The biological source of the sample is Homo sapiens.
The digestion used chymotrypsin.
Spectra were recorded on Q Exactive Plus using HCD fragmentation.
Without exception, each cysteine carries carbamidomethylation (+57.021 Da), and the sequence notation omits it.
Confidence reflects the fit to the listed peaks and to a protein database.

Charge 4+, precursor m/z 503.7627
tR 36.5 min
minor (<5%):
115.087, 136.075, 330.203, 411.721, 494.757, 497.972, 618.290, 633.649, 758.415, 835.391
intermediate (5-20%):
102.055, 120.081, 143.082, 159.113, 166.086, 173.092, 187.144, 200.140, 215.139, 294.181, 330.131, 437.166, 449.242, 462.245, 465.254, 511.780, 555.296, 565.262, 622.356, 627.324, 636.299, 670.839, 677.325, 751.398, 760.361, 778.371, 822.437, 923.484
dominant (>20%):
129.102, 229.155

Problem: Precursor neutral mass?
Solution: 2011.022 Da, the result of (m/z minus 1.00728) times 4.

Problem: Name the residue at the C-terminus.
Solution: F = phenylalanine.

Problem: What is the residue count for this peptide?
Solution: The peptide is 19 residues long.

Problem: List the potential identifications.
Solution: {"ITKEEASGSSVTAEEAKKF": "highly likely"}

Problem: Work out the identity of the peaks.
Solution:
923.484,y8
120.081,immonium F
760.361,b15^2
462.245,y8^2
166.086,y1
294.181,y2
822.437,y7
627.324,y12^2
187.144,a2
751.398,y6
555.296,y10^2
102.055,immonium E
511.780,y9^2
670.839,y13^2
330.131,int EEA
622.356,y5
215.139,b2
411.721,y7^2
633.649,y18^3

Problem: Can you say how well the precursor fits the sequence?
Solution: m/z calculated: 503.7600. Resulting error: +5.3 ppm.

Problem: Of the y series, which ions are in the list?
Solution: y1, y2, y5, y6, y7, y8, y9, y10, y12, y13 and y18.

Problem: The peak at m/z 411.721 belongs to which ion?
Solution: What appears at m/z 411.721 is y7^2, namely the last 7 residues (AEEAKKF), charge 2+.